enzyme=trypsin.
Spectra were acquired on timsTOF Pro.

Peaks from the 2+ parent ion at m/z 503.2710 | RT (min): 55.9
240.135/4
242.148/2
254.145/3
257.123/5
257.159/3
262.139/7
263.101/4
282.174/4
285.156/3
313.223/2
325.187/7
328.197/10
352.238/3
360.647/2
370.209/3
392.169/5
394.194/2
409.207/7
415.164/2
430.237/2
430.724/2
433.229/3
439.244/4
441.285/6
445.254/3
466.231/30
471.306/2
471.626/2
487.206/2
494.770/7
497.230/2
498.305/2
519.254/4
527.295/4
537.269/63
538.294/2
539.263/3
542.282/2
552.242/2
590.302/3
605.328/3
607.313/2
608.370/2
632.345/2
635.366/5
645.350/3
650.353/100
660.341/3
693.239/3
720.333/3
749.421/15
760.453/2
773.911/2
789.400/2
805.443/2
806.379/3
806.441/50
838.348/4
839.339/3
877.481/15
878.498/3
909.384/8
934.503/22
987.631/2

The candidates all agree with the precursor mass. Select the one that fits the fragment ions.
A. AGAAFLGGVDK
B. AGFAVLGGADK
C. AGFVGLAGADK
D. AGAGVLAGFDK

The answer is D.

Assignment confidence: high
Marked peaks: 257.123 b4, 262.139 y2, 285.156 internal-GAGV, 409.207 y3, 430.237 y9-H2O^2+, 439.244 y9^2+, 466.231 y4, 519.254 y5-H2O, 537.269 y5, 632.345 y6-H2O, 650.353 y6, 749.421 y7, 806.441 y8, 877.481 y9, 934.503 y10